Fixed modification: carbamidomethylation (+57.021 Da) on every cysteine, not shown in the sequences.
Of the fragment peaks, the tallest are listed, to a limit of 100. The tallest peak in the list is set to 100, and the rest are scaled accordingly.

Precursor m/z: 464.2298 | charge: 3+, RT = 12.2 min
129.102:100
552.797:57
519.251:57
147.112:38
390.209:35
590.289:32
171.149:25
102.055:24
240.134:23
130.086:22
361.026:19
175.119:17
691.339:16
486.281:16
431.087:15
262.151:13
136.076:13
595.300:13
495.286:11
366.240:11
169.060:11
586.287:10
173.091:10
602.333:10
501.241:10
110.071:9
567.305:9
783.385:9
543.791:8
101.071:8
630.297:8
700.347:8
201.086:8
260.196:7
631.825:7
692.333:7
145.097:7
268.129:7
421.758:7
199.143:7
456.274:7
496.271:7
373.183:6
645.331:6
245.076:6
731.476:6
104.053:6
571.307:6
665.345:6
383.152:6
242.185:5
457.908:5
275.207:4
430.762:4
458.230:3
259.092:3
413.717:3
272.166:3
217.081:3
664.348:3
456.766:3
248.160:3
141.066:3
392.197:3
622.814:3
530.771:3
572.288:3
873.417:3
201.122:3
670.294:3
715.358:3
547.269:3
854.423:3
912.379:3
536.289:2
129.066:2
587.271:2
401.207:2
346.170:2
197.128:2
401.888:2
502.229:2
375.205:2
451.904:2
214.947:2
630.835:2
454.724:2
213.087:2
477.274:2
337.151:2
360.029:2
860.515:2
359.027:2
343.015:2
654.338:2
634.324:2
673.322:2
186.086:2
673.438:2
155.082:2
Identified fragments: {"y1 +R": 175.12, "y2 +S": 262.15, "y3 +Q": 390.21, "y4 +E": 519.25, "y5 +A": 590.29, "y6 +T": 691.34, "y6²⁺": 346.17, "b2 +IK": 242.19, "b5 +EEA": 571.31, "b6 +E": 700.35, "b7²⁺ +T": 401.21, "b9²⁺ +AE": 501.24, "y3-NH3": 373.18, "y4-NH3": 502.23, "y5-H2O": 572.29, "y6-H2O": 673.32, "y8-H2O": 873.42, "y11-H2O²⁺": 630.30, "b7-H2O": 783.39, "b7-H2O²⁺": 392.20, "b8-H2O": 854.42, "prec-H2O³⁺": 458.23, "immonium Q": 101.07, "immonium E": 102.06}
Sequences that fit:
1. IKEEAETAEQSR (prob. 0.98)
Modified residues: none
Formula: C56H95N17O24
Theoretical neutral mass: 1389.6736 Da
Matched intensity: 30%
Backbone bonds with an ion: 8 of 11
Order not fixed by the main ion series: I1-K2, E3-A5

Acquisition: The sample was obtained from Nasonia vitripennis. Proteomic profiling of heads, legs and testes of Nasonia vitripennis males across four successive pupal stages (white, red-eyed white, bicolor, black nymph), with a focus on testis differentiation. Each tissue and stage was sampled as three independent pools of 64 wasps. The sample was digested using trypsin. Instrument: Q Exactive HF.